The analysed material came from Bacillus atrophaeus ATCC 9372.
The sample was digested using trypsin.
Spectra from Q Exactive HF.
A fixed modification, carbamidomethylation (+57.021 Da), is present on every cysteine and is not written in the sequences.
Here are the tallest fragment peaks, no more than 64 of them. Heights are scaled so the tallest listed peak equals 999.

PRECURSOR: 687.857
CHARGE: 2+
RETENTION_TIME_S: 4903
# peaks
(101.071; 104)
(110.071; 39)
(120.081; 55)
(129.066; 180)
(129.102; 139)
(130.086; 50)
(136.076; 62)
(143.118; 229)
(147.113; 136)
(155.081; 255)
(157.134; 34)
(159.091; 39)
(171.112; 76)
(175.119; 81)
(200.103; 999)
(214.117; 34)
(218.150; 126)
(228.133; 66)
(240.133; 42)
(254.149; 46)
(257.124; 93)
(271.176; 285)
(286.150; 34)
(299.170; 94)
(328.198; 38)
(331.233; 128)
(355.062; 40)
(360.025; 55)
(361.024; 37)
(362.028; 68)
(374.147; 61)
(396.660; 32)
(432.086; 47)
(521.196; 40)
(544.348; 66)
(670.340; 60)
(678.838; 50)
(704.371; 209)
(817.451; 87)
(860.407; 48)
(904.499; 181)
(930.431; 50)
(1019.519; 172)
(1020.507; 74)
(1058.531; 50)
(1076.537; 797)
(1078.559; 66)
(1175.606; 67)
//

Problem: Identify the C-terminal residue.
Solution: K, lysine.

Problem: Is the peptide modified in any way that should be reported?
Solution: Negative.

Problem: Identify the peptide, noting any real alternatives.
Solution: GAAVGDSLCNVLAK
Chance of being right: 0.99

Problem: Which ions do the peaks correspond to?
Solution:
200.103,b3
1076.537,y10
271.176,a4
143.118,internal AV-CO
704.371,y6
904.499,y8
129.066,b2
1019.519,y9
129.102,y1-H2O
147.113,y1
331.233,y3
218.150,y2
101.071,a2
299.170,b4
817.451,y7
171.112,internal AV
1175.606,y11
544.348,y5
228.133,internal AVG
374.147,internal CNV
130.086,y1-NH3
1058.531,y10-H2O
214.117,internal NV